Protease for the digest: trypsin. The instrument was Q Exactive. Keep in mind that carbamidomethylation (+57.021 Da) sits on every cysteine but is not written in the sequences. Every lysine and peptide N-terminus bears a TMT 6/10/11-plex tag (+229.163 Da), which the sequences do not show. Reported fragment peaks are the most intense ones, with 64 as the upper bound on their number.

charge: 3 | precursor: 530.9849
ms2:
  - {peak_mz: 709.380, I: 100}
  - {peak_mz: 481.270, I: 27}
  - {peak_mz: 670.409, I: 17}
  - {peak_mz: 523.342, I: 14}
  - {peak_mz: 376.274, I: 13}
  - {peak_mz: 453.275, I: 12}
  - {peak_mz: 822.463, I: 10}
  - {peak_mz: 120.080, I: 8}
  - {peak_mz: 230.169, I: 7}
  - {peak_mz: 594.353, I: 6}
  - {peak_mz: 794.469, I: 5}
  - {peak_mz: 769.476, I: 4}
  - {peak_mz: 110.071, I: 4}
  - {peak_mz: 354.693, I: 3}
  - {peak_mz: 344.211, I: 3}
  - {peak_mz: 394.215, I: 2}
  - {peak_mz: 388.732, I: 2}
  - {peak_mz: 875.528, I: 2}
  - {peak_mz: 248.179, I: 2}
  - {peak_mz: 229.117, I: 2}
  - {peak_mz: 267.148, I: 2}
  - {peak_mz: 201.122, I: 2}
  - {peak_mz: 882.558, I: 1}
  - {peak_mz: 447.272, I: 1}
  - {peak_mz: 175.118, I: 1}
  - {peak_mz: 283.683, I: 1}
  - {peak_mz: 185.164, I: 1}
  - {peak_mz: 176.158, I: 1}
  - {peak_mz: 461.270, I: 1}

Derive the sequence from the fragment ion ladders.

Taking the precursor at m/z 530.9849 with its charge of 3+, we get a neutral mass of 1589.933 Da.

y series, read from the C-terminus, starting from water plus a proton (19.018):
y1 376.274: +357.256 = K(+229.16)
y2 523.342: +147.068 = F
y3 670.409: +147.067 = F
y4 769.476: +99.067 = V
y5 882.558: +113.082 = L/I
Subtracting the last y ion from MH+: 708.38 = an unassigned stretch

Reading the b ions from the N-terminus, with a proton (1.007) as the start:
b? 344.211: +343.204 = perhaps N, or G + G, after taking off the terminal +229.16
b? 481.270: +137.059 = H
b? 594.353: +113.083 = L/I
b? 709.380: +115.027 = D
b? 822.463: +113.083 = L/I

Together the steps give <343.204>HLDLVFFK, with each open stretch written as its mass. L stands for leucine or isoleucine, which have the same mass.

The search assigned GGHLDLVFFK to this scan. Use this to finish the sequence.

343.204 Da is [TMT6plex]-GG, whose residues add up to 343.206.
Whole peptide: calculated 1589.934 Da, measured 1589.933.

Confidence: high, 99%
Fragment ions: 110.071 immonium H | 120.080 immonium F | 201.122 int(LD-CO) | 229.117 int(LD) | 230.169 intact tag | 344.211 b2+ | 376.274 y1+ | 453.275 a3+ | 461.270 b7++ | 481.270 b3+ | 523.342 y2+ | 594.353 b4+ | 670.409 y3+ | 709.380 b5+ | 769.476 y4+ | 794.469 a6+ | 822.463 b6+ | 882.558 y5+